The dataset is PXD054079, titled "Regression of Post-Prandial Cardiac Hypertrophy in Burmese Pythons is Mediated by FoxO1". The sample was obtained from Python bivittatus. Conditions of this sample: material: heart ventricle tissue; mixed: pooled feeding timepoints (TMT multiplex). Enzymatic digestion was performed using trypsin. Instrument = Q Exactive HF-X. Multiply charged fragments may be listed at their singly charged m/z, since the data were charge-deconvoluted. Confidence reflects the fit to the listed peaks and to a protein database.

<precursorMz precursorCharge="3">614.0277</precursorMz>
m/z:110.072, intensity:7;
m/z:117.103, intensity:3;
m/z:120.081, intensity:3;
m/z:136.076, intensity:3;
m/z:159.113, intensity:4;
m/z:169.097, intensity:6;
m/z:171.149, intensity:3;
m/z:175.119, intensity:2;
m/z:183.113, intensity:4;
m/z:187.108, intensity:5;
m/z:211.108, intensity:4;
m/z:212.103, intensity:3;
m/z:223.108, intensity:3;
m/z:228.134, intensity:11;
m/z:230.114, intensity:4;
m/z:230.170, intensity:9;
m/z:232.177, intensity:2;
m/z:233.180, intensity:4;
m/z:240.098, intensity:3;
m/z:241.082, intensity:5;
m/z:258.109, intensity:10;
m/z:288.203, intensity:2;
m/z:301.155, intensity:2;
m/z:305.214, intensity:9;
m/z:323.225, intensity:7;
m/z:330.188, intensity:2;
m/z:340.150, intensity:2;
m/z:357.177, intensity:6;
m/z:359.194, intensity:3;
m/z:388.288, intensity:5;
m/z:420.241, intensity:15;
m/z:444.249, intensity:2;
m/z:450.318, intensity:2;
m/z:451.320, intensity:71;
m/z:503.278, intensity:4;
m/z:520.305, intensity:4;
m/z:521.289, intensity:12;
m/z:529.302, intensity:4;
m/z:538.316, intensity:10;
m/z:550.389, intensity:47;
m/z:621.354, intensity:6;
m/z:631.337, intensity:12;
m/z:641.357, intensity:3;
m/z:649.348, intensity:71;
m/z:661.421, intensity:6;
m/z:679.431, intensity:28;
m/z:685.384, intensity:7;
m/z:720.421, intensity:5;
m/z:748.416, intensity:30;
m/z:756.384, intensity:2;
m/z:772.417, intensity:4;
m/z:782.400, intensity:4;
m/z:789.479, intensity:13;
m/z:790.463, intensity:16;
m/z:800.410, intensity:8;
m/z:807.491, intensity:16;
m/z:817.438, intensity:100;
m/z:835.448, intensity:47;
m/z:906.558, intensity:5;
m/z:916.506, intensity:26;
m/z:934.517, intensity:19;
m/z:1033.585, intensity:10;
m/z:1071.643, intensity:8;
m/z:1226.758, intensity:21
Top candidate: [+304.2071]-DTQVSVVQEVK[+304.2071] (99%)
Mods: a TMTpro tag on the N-terminus and a TMTpro tag on K11 | Calculated monoisotopic mass: 1839.0599 Da | Precursor mass error: +0.8 ppm | Explained intensity: 81% | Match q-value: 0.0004 | From protein: Kinectin isoform X1 (KTN1, A0A9F2NVD8) | Precursor neutral mass: 1839.061 Da | Stretches of unproven order: none
Peak identities:
| m/z | ion |
|---|---|
| 451.320 | y1 +K[+304.2071] |
| 550.389 | y2 +V |
| 679.431 | y3 +E |
| 807.491 | y4 +Q |
| 906.558 | y5 +V |
| 420.241 | b1 +[+304.2071]-D |
| 521.289 | b2 +T |
| 649.348 | b3 +Q |
| 748.416 | b4 +V |
| 835.448 | b5 +S |
| 934.517 | b6 +V |
| 1033.585 | b7 +V |
| 661.421 | y3-H2O |
| 789.479 | y4-H2O |
| 790.463 | y4-NH3 |
| 538.316 | y7-NH3++ |
| 503.278 | b2-H2O |
| 631.337 | b3-H2O |
| 817.438 | b5-H2O |
| 916.506 | b6-H2O |
| 621.354 | a3 |
| 720.421 | a4 |
| 159.113 | int(VS-CO) |
| 169.097 | int(VS-H2O) |
| 187.108 | int(VS) |
| 212.103 | int(TQ-H2O) |
| 228.134 | int(QV) |
| 230.114 | int(TQ) |
| 240.098 | int(QE-H2O) |
| 258.109 | int(QE) |
| 357.177 | int(VQE) |
| 305.214 | whole tag |